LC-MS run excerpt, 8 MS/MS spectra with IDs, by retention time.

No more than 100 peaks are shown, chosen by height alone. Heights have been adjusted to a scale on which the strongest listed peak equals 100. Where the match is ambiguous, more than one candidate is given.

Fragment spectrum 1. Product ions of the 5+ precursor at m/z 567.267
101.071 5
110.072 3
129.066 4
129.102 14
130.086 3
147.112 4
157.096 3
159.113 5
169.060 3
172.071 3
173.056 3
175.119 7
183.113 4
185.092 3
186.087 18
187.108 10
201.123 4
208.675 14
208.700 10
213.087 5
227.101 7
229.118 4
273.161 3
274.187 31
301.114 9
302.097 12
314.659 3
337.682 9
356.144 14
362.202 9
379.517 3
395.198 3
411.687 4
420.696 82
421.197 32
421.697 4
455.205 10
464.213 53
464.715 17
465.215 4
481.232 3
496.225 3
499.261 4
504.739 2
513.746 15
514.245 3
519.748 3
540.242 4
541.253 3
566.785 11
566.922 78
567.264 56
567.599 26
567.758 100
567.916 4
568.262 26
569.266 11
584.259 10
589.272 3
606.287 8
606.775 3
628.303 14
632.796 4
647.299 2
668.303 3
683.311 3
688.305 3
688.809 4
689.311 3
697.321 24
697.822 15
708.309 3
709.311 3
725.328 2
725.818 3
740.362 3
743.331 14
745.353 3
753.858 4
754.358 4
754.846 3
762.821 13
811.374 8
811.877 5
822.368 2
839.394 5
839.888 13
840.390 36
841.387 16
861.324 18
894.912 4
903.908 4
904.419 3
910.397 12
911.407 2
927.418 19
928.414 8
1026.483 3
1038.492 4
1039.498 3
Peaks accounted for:
101.07 → imm(Q)
110.07 → imm(H)
129.07 → int. GA
129.10 → y1-18
130.09 → y1-17
147.11 → y1
157.10 → int. SP-28
159.11 → int. VS-28
173.06 → int. N[Deamidated]G
185.09 → int. SP
186.09 → int. GQ
187.11 → int. VS
201.12 → a2
213.09 → int. PD
227.10 → int. PE
229.12 → b2
301.11 → int. N[Deamidated]GQ
314.66 → y6^2
356.14 → int. PEE
362.20 → y4
411.69 → y8-18^2
420.70 → y8^2
421.20 → y8^2 isotope
421.70 → y8^2 2nd isotope
455.21 → y9-18^2
464.21 → y9^2
464.72 → y9^2 isotope
465.22 → y9^2 2nd isotope
499.26 → y5
504.74 → y10-18^2
513.75 → y10^2
514.25 → y10^2 isotope
519.75 → b9^2
540.24 → b5
541.25 → b14^3
567.26 → precursor^5
584.26 → int. PEELN[Deamidated]
606.29 → y12^2
628.30 → y6
632.80 → b11^2
668.30 → b6
688.31 → b12-18^2
688.81 → b12-17^2
689.31 → b12-17^2 isotope
697.32 → b12^2
697.82 → b12^2 isotope
725.33 → y7-18
743.33 → y7
745.35 → b13-17^2
753.86 → b13^2
754.36 → b13^2 isotope
811.37 → b14^2
811.88 → b14^2 isotope
822.37 → y8-18
839.89 → b15^2
840.39 → y8
841.39 → y8 isotope
894.91 → b16-18^2
903.91 → b16^2
910.40 → b8
911.41 → b8 isotope
927.42 → y9
928.41 → y9 isotope
1026.48 → y10
1038.49 → b9
1039.50 → b9 isotope
Top candidate: LDSHSQNQKPEELN[Deamidated]GQVSPDEHSGAK
How sure: 0.90
Chemical formula: C116H182N36O47 | Precursor neutral mass: 2831.299 Da | Residues whose order the peaks leave open: L1-D2, S3-S5, N7-Q8, P10-E11, S23-A25

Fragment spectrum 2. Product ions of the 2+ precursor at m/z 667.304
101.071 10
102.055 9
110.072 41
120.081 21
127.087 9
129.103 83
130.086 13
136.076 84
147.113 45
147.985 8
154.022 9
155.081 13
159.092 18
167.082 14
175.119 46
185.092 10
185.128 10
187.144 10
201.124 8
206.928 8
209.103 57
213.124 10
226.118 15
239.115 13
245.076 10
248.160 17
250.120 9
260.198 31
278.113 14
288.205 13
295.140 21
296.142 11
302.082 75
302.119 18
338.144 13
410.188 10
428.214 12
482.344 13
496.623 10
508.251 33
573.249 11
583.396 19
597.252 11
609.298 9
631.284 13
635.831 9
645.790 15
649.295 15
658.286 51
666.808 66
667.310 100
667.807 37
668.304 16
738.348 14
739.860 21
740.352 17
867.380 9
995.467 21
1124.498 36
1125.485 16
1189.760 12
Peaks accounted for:
102.06 → imm(E)
110.07 → imm(H)
120.08 → imm(F)
175.12 → y1
209.10 → b2
338.14 → b3
508.25 → y4
597.25 → b5
631.28 → y10^2
658.29 → precursor-17^2
995.47 → y8
1124.50 → y9
Top candidate: AHEC[Carbamidomethyl]VIDGFER as its M+1 isotope
How sure: 0.99
Chemical formula: C56H85N17O19S | Precursor neutral mass: 1332.593 Da (M+1 peak) | Residues whose order the peaks leave open: C4-V5, I6-D7, G8-E10

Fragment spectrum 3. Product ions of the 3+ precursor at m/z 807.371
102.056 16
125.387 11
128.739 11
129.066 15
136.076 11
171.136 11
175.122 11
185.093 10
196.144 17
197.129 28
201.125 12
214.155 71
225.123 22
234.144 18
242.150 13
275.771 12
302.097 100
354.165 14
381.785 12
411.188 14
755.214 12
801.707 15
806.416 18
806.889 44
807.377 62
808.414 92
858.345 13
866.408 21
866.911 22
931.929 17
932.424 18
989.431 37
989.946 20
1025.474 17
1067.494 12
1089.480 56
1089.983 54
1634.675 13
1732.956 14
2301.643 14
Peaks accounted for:
102.06 → imm(E)
175.12 → y1
214.16 → a2
225.12 → b2-17
242.15 → b2
354.17 → b3-17
866.41 → y14^2
866.91 → y14^2 isotope
931.93 → y15^2
932.42 → y15^2 isotope
1089.48 → y18^2
1089.98 → y18^2 isotope
Top candidate: QIEADMSNTAEWEQRPTQER as its M+1 isotope
How sure: 0.90
Chemical formula: C99H155N31O38S | Precursor neutral mass: 2419.091 Da (M+1 peak) | Residues whose order the peaks leave open: Q1-I2, E3-D5, S7-E19

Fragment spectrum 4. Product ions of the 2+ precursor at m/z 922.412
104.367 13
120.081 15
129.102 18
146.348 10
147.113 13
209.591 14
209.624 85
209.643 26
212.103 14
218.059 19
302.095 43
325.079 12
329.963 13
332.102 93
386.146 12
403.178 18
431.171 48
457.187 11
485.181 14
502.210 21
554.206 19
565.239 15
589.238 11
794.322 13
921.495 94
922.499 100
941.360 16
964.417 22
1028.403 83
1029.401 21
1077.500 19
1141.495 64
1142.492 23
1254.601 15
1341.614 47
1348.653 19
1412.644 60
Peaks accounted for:
120.08 → imm(F)
218.06 → b2
332.10 → b3
403.18 → a4
431.17 → b4
485.18 → b5-17
502.21 → b5
565.24 → y4
589.24 → b6
794.32 → y6
964.42 → y8-64
1028.40 → y8
1029.40 → y8 isotope
1077.50 → y9-64
1141.50 → y9
1142.49 → y9 isotope
1341.61 → y11
1348.65 → y12-64
1412.64 → y12
Top candidate: C[Carbamidomethyl]GNVASILSFNDNM[Oxidation]ER as its M+1 isotope
How sure: 0.99
Chemical formula: C74H119N23O28S2 | Precursor neutral mass: 1842.809 Da (M+1 peak) | Residues whose order the peaks leave open: C1-G2, S9-F10, N11-D12, N13-R16

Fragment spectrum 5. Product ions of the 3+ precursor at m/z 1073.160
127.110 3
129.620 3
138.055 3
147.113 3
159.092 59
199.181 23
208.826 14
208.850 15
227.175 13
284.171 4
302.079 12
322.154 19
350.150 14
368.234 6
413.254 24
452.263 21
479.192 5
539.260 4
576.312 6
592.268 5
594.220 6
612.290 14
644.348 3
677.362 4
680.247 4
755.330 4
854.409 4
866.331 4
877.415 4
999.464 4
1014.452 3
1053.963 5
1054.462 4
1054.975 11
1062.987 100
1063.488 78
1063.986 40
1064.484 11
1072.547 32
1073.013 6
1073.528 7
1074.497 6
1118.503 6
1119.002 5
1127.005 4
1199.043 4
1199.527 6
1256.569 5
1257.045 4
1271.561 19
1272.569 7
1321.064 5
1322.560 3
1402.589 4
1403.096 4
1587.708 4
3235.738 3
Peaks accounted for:
147.11 → y1
159.09 → imm(W)
199.18 → a2
227.18 → b2
284.17 → y2
322.15 → int. WY-28
350.15 → int. WY
413.25 → b3
452.26 → y4
479.19 → int. WYE
539.26 → int. PPC[Carbamidomethyl]LA
576.31 → b4
594.22 → int. WYED
612.29 → y5
877.42 → b7
999.46 → y8
1014.45 → y18^2
1053.96 → y19-18^2
1054.46 → y19-18^2 isotope
1062.99 → y19^2
1063.49 → y19^2 isotope
1063.99 → y19^2 2nd isotope
1064.48 → y19^2 3rd isotope
1118.50 → y20-17^2
1119.00 → y20-17^2 isotope
1127.01 → y20^2
1199.04 → y22^2
1256.57 → y23^2
1271.56 → y11
1272.57 → y11 isotope
1321.06 → y24^2
1402.59 → y25^2
1403.10 → y25^2 isotope
Top candidate: LIWYEDGSQPPC[Carbamidomethyl]LASEVGTNNC[Carbamidomethyl]IC[Carbamidomethyl]PAHK as its M+1 isotope
How sure: 0.99
Chemical formula: C138H210N38O45S3 | Precursor neutral mass: 3216.458 Da (M+1 peak) | Residues whose order the peaks leave open: P11-V17, G18-N20, N21-I23, P25-A26

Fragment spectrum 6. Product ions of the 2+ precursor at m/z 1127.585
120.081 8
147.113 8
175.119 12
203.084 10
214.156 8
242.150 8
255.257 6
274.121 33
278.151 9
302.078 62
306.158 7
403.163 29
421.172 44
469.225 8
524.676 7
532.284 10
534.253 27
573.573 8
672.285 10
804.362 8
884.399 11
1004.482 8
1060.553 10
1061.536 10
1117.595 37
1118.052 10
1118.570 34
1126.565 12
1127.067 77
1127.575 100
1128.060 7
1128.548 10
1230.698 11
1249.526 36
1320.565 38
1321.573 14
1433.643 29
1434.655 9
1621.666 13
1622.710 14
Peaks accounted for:
147.11 → y1
278.15 → y2
403.16 → b3-18
421.17 → b3
534.25 → b4
1004.48 → b8-18
1060.55 → y9
1117.60 → y10
1118.05 → precursor-17^2
1230.70 → y11
Top candidate: EYQIIDM[Oxidation]LIGPTLKDEVMK as its M+2 isotope
How sure: 0.90
Chemical formula: C100H166N22O32S2 | Precursor neutral mass: 2253.155 Da (M+2 peak) | Residues whose order the peaks leave open: E1-Q3, I5-L8, P11-V17

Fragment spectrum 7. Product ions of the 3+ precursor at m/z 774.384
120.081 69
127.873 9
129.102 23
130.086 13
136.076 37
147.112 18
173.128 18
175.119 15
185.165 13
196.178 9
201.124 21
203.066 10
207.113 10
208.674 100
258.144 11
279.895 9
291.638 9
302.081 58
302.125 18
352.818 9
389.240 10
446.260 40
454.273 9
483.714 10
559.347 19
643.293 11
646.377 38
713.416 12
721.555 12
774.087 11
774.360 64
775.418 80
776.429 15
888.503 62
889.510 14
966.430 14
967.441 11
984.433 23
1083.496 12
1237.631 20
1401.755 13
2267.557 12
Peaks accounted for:
120.08 → imm(F)
129.10 → y1-18
130.09 → y1-17
147.11 → y1
173.13 → int. SL-28
201.12 → int. SL
203.07 → int. DS
258.14 → y2-18
389.24 → y3
446.26 → y4
483.71 → b9-18^2
559.35 → y5
643.29 → b12^2
646.38 → y6
888.50 → y8
889.51 → y8 isotope
966.43 → b9-18
967.44 → b9-18 isotope
984.43 → b9
1083.50 → b10
1237.63 → y11
Top candidate: KDPQQNDASVDSFLESLGLEK as its M+1 isotope
How sure: 0.90
Chemical formula: C99H158N26O38 | Precursor neutral mass: 2320.130 Da (M+1 peak) | Residues whose order the peaks leave open: K1-S9, D11-S12, L14-E15, L19-E20

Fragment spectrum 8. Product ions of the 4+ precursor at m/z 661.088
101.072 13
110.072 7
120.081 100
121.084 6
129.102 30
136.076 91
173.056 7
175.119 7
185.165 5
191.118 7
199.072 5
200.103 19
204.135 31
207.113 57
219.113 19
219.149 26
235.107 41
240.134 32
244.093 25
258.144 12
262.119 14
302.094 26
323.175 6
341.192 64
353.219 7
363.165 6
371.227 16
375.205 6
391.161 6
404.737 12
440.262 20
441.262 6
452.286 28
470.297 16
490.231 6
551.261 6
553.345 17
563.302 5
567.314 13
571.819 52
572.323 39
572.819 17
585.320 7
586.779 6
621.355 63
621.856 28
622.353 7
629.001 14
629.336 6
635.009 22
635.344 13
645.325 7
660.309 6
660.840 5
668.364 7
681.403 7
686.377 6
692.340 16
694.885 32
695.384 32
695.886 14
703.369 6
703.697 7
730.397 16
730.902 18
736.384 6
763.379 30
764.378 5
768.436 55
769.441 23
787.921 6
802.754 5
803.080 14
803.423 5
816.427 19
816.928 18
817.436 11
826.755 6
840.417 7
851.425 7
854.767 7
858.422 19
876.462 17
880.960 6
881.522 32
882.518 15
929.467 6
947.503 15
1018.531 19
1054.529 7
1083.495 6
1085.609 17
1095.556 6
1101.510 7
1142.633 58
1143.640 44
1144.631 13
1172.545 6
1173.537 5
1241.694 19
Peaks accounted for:
101.07 → imm(Q)
136.08 → imm(Y)
175.12 → y1
207.11 → a2
235.11 → b2
563.30 → y4
660.84 → precursor^4
692.34 → y5
703.37 → y18^3
736.38 → y19^3
763.38 → y6
764.38 → y6 isotope
802.75 → y21^3
876.46 → y7
947.50 → y8
1018.53 → y9
1054.53 → y18^2
1095.56 → y19-17^2
Top candidate: YAAQVLQEKYEEAVAALAEMEKR as its M+1 isotope
How sure: 0.98
Chemical formula: C116H186N30O38S | Precursor neutral mass: 2640.323 Da (M+1 peak) | Residues whose order the peaks leave open: Y1-A2, A3-Q4, L6-V14, M20-K22

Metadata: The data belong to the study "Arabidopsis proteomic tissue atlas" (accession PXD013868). The sample is from Arabidopsis thaliana. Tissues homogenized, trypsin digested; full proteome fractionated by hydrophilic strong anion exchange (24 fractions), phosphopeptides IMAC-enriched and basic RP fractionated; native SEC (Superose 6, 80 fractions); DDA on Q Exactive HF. Protease used: trypsin. Recorded with HCD fragmentation (instrument: Q Exactive HF).